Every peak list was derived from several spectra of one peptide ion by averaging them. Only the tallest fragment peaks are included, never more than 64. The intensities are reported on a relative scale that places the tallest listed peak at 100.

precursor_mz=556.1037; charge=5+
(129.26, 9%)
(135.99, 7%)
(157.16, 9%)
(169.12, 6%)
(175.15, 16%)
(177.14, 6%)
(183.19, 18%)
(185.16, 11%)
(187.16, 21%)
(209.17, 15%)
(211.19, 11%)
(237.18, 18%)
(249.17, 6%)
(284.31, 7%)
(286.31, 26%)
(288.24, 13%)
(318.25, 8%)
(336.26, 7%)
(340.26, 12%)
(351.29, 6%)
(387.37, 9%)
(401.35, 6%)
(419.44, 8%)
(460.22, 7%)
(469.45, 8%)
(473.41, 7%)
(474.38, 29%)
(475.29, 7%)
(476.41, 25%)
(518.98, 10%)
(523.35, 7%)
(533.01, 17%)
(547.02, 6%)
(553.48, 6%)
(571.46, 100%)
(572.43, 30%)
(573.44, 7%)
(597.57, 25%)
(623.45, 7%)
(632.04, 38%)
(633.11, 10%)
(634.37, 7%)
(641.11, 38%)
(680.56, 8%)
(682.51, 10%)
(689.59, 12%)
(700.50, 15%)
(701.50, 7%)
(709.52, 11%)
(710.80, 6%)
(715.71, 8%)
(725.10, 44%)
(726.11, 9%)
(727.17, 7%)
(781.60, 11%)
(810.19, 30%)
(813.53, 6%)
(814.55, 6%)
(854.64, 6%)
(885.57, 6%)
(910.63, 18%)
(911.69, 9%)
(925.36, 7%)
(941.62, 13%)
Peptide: HVVHVHQNLESPALGFTPLEPSVLR
Match confidence: 99%
Modifications: none
Molecular formula: C126H198N36O35
Stretches of unproven order: H1-V2, V5-H6, F16-T17
Identified fragments:
y1-H2O	157.16
y1	175.15
a2	209.17
b2	237.18
y5++	286.31
y2	288.24
b3-H2O	318.25
b3	336.26
y3	387.37
b7++	419.44
b4	473.41
y4	474.38
y4 13C	475.29
b8++	476.41
b9++	533.01
y5-H2O	553.48
y5	571.46
b10++	597.57
b11++	641.11
b12-H2O++	680.56
y6-H2O	682.51
b12++	689.59
y6	700.50
y6 13C	701.50
b6	709.52
b13++	725.10
b14++	781.60
b15++	810.19
y7	813.53
y8	910.63
y8 13C	911.69

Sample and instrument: Sample: Zea mays. The experiment used HCD for fragmentation. MS2 resolution: low (0.5 m/z tolerance).